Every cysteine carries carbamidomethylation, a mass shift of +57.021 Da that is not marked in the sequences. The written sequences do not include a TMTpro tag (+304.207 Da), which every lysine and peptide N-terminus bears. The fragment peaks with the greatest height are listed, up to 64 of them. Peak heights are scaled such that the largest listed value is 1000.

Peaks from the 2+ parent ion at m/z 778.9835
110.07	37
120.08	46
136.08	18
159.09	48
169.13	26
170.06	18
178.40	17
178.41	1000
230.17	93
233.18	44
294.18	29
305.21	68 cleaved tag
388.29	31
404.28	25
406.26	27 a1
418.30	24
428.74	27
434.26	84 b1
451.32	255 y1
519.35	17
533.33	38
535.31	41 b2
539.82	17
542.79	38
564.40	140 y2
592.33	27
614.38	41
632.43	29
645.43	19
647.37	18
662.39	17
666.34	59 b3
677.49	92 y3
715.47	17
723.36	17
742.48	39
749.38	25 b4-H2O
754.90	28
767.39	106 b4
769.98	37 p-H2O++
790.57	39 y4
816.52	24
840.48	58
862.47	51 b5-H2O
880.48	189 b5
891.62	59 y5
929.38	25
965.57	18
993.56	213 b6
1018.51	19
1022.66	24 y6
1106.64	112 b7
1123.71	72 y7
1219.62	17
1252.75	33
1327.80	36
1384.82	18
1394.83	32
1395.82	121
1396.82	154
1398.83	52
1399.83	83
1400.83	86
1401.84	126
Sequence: ETMTLILK, near certain
Mods: only the fixed ones; Molecular formula: C58[13C]14H127N11[15N]4O19S; Backbone bonds with an ion: 7 of 7; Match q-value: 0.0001; Order not fixed by the main ion series: none

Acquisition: Species: Homo sapiens. Cleaved with trypsin. Fragment spectra were generated by HCD and measured on Orbitrap Fusion Lumos.